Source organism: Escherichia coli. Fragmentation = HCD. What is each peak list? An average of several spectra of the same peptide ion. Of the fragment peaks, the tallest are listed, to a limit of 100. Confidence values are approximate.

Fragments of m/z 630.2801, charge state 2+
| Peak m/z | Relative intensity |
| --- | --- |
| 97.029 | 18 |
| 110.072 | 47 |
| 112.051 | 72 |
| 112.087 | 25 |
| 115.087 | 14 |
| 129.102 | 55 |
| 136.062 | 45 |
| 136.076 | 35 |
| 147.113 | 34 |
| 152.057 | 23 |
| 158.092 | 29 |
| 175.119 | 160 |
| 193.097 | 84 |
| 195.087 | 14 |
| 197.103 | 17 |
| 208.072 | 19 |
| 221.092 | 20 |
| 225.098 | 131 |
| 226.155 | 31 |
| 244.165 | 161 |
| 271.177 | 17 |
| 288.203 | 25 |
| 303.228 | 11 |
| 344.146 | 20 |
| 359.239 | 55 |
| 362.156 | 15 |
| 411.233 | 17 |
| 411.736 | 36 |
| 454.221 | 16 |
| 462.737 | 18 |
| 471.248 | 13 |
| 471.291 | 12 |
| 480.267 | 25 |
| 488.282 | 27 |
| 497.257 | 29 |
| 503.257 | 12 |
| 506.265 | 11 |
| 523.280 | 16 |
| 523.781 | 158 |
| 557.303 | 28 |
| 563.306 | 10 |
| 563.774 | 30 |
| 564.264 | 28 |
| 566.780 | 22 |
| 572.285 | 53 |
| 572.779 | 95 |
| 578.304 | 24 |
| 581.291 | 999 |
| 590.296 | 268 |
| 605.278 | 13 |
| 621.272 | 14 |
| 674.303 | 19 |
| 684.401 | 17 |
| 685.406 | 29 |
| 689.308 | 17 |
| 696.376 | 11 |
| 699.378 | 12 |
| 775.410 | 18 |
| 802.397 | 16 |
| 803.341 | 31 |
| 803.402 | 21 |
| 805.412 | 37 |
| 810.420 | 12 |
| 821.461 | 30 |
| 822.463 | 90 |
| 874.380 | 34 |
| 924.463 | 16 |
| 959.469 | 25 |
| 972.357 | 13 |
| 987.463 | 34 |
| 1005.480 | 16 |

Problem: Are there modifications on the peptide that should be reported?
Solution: Yes, it bears phosphorylation on S6.

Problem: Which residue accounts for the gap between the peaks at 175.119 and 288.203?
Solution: The two peaks differ by 113.084; this matches leucine or isoleucine (L/I), residue mass 113.084.

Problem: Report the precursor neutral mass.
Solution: The neutral mass is 1258.546 Da, from (m/z − 1.00728) × 2.

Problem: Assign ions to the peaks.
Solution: y(1) +R = 175.119 | y(2) +I = 288.203 | y(3) +A = 359.239 | y(4) +E = 488.282 | b(2) +GY = 221.092 | b(5) +NNR = 605.278 | b(8) +S[+79.9663]EA = 972.357 | y(1)-NH3 = 158.092 | y(2)-NH3 = 271.177 | y(5)-H3PO4 = 557.303 | b(6)-H3PO4 = 674.303 | b(7)-H3PO4 = 803.341 | b(8)-H3PO4 = 874.380 | b(9)-H3PO4 = 987.463 | a(2) = 193.097 | precursor-H3PO4++ = 581.291 | precursor-H2O++ = 621.272 | immonium R-NH3 = 112.087 | immonium Y = 136.076

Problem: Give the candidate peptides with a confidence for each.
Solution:
1. GYNNRS[+79.9663]EAIR, almost certain